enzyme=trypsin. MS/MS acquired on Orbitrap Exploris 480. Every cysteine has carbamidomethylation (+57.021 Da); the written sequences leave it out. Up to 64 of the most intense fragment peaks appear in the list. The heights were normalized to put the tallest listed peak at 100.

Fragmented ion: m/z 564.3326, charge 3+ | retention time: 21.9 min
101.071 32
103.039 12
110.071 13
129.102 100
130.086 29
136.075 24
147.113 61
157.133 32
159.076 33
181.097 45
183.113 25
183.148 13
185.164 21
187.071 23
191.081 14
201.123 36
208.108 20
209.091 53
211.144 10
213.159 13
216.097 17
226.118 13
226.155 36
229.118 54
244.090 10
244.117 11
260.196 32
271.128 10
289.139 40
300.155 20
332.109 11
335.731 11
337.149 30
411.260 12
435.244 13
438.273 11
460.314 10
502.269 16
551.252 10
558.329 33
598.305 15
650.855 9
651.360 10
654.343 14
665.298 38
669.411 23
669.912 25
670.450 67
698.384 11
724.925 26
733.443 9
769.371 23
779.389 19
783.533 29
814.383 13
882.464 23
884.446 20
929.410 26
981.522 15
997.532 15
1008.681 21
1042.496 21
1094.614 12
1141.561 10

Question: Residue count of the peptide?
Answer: Peptide length = 15 residues.

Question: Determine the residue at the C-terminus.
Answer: Lysine, symbol K.

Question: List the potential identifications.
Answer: QPQSQNPKLPLSILK
ID confidence: confident

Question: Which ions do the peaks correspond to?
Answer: 101.07 = a1, 129.10 = y1-H2O, 130.09 = y1-NH3, 147.11 = y1, 208.11 = b2-H2O, 209.09 = b2-NH3, 226.12 = b2, 260.20 = y2, 335.73 = y6²⁺, 337.15 = b3-NH3, 411.26 = internal LPLS, 460.31 = y4, 502.27 = b9-H2O²⁺, 551.25 = b5-H2O, 558.33 = prec-H2O³⁺, 650.86 = b12-H2O²⁺, 651.36 = b12-H2O²⁺ 13C, 665.30 = b6-H2O, 669.41 = y12²⁺, 669.91 = y12²⁺ 13C, 670.45 = y6, 724.93 = y13-NH3²⁺, 733.44 = y13²⁺, 783.53 = y7, 1008.68 = y9

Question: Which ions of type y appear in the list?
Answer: y1, y2, y4, y6, y7, y9, y12 and y13.